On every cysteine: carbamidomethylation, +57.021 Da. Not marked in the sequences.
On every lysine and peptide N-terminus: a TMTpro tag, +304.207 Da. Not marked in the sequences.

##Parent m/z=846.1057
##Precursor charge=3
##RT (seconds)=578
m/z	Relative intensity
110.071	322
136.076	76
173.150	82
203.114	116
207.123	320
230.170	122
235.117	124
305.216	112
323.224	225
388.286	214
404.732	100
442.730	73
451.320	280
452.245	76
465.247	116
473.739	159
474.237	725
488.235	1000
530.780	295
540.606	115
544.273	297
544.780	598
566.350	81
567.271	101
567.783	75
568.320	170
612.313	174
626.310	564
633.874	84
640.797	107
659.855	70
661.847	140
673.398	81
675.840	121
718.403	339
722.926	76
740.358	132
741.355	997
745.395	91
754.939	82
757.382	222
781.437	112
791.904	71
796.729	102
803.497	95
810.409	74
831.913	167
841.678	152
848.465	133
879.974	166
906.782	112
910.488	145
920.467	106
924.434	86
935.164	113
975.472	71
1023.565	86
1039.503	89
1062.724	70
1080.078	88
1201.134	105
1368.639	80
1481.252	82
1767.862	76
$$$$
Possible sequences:
#1 CFEPHLYVYIESQDK | 99%
Molecular formula: C104[13C]14H176N22[15N]4O33S | Precursor error: -0.5 ppm | Matched intensity: 47% | Backbone bonds with an ion: 12 of 14 | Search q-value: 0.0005 | Residues whose order the peaks leave open: P4-H5, S12-Q13
Interpreted peaks: 451.320 (y1), 566.350 (y2), 781.437 (y4), 910.488 (y5), 1023.565 (y6), 465.247 (b1), 612.313 (b2), 741.355 (b3), 975.472 (b5), 488.235 (b5 2+), 544.780 (b6 2+), 626.310 (b7 2+), 675.840 (b8 2+), 757.382 (b9 2+), 207.123 (int(PH-CO)), 235.117 (int(PH)), 110.071 (immonium H), 136.076 (immonium Y), 305.216 (intact tag)

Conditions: This one is from Homo sapiens. Protein digestion was performed with trypsin. How were the spectra acquired? On Orbitrap Astral, using HCD.